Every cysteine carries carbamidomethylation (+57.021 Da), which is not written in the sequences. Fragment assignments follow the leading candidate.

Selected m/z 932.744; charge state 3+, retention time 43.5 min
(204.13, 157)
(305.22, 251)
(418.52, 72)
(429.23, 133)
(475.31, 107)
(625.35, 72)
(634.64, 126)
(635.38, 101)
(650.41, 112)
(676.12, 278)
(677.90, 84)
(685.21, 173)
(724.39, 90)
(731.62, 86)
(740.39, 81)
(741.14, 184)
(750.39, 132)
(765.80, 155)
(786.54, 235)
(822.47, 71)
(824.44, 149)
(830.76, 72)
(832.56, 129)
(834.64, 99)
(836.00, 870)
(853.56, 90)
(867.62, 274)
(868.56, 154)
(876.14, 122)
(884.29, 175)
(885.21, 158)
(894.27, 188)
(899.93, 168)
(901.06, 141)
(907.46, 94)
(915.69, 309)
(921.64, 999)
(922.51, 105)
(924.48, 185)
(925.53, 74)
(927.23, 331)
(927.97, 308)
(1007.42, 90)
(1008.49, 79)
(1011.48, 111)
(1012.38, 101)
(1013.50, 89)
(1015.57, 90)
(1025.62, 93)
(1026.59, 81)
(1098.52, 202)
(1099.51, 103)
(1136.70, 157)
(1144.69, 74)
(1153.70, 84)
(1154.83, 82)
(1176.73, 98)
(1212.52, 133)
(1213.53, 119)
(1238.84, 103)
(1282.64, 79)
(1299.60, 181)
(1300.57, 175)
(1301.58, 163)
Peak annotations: 204.13 (y2), 305.22 (y3), 429.23 (b3), 475.31 (y5), 625.35 (b5), 635.38 (y6), 650.41 (y12²⁺), 685.21 (b12²⁺), 724.39 (b6), 740.39 (b13-H2O²⁺), 750.39 (y7), 822.47 (y15²⁺), 836.00 (y23³⁺), 853.56 (b7), 907.46 (b8-NH3), 924.48 (b8), 925.53 (b8 iso1), 927.97 (y17-H2O²⁺), 1011.48 (y9), 1025.62 (b9), 1098.52 (y10), 1099.51 (y10 iso1), 1153.70 (b10), 1212.52 (y11), 1213.53 (y11 iso1), 1282.64 (y12-NH3), 1299.60 (y12), 1300.57 (y12 iso1)
Proposed peptide: QYHPVVEATQNTESNSNM(+15.99)DCGLTGK
P(correct): 99%
Alternative assignments: none
Modified residues: oxidation on M18; Theoretical neutral mass: 2795.2127 Da; Matched intensity: 42%; Cleavages seen: 18 of 24; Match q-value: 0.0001; Organism: Homo sapiens; Measured neutral mass: 2795.210 Da

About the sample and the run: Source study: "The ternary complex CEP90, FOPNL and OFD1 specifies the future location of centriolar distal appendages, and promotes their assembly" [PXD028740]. Species sampled: Homo sapiens. Protein digestion was performed with trypsin. Acquired on Orbitrap Fusion with CID. MS2 resolution: low (0.5 m/z tolerance).